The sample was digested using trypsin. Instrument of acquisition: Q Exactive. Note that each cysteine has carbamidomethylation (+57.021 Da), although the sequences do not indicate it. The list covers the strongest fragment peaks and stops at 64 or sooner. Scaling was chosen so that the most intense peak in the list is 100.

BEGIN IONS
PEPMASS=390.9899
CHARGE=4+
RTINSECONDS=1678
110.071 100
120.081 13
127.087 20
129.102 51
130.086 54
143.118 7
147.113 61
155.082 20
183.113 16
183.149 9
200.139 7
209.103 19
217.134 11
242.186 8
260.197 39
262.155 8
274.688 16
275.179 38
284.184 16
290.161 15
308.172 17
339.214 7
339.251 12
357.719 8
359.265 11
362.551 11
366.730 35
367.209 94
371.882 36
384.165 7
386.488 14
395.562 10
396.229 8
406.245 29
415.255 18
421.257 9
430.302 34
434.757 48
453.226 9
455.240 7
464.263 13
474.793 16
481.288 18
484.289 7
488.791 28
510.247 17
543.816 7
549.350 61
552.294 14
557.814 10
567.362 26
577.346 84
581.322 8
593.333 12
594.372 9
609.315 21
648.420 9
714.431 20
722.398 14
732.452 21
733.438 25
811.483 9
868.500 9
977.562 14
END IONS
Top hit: QVRPIVGPFHAVLK, confident
PTMs: none
Backbone bonds with an ion: 10 of 13
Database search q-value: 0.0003
Measured neutral mass: 1559.930 Da
Stretches of unproven order: Q1-P4
Fragment assignments: y1 +K (147.113); y2 +L (260.197); y3 +V (359.265); y4 +A (430.302); y5 +H (567.362); y5^2+ (284.184); y6 +F (714.431); y6^2+ (357.719); y7 +P (811.483); y7^2+ (406.245); y8 +G (868.500); y8^2+ (434.757); y9^2+ +V (484.289); b4 (481.288); b5 +I (594.372); y1-H2O (129.102); y1-NH3 (130.086); y2-H2O (242.186); b3-NH3 (367.209); b4-NH3 (464.263); b5-NH3 (577.346); b7-H2O (732.452); b7-NH3 (733.438); b7-H2O^2+ (366.730); b8-H2O^2+ (415.255); b9-NH3 (977.562); b9-H2O^2+ (488.791); b10-NH3^2+ (557.814); b11-NH3^2+ (593.333); a2 (200.139); precursor-H2O^4+ (386.488); internal GP-CO (127.087); internal GP (155.082); internal HA (209.103); internal HAV (308.172); internal HAVL (421.257); internal PFHA (453.226); internal FHAV (455.240); internal PFHAV (552.294); imm. H (110.071); imm. F (120.081)